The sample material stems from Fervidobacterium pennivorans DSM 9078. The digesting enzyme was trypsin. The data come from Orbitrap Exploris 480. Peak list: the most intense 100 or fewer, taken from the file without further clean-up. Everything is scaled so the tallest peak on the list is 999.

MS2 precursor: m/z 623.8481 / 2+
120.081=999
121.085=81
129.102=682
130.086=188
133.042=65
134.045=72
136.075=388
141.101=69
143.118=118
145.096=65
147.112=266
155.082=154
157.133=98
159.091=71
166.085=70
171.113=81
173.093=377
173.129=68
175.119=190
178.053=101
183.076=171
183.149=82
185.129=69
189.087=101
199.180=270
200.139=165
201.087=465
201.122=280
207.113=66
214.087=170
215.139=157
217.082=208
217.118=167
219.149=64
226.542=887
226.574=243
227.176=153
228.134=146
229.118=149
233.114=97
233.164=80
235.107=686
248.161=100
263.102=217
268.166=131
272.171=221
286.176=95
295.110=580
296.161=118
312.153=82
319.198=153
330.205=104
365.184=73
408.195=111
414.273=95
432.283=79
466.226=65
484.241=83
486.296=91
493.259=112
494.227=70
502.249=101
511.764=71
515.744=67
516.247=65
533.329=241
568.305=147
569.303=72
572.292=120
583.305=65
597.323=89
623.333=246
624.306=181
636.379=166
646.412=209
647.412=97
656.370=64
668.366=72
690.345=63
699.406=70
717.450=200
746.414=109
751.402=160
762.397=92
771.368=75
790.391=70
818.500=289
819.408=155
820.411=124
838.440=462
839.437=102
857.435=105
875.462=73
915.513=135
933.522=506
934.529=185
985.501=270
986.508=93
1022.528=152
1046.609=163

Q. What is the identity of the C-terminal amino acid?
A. Lysine, i.e. K.

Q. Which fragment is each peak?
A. 147.112 y1+, 248.161 y2+, 319.198 y3+, 432.283 y4+, 533.329 y5+, 646.412 y6+, 717.450 y7+, 818.500 y8+, 933.522 y9+, 1046.609 y10+, 201.087 b2+, 129.102 y1-H2O+, 130.086 y1-NH3+, 414.273 y4-H2O+, 915.513 y9-H2O+, 183.076 b2-H2O+, 296.161 b3-H2O+, 173.093 a2+, 286.176 a3+, 647.412 y6+ isotope, 934.529 y9+ isotope

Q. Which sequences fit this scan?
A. EAIDTAITLATK
Match probability: 0.99